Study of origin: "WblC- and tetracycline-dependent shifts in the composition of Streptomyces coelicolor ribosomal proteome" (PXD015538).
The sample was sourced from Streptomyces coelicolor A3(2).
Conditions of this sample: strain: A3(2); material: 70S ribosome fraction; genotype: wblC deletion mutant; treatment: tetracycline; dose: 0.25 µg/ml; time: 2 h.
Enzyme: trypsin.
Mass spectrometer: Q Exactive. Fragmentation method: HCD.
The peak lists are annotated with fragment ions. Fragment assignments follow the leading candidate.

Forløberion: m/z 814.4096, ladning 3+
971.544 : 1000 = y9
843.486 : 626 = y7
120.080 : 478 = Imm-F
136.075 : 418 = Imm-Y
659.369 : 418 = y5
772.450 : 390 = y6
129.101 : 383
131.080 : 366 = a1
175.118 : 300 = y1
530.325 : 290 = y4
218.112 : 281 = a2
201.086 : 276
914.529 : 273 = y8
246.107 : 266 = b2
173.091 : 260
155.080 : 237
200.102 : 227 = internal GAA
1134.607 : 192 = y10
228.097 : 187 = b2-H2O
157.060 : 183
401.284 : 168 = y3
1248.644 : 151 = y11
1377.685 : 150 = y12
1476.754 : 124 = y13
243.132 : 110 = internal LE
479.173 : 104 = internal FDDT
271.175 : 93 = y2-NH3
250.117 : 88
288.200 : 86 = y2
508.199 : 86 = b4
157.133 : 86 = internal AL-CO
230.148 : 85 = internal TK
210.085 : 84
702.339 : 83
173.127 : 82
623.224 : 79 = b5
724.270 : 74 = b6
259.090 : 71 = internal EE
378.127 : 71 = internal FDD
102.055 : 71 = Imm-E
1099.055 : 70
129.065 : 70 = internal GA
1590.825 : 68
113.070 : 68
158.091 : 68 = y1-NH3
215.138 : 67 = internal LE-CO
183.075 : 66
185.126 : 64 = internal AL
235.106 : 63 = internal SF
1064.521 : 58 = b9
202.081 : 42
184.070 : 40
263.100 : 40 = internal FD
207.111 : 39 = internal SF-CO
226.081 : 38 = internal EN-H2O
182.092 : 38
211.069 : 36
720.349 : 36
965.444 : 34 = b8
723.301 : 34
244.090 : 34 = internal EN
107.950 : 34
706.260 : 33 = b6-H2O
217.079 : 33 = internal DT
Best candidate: (cam)-TSFDDTKLVENYGAALEEILR (prob. 75%)
Precursor neutral mass: 2440.207 Da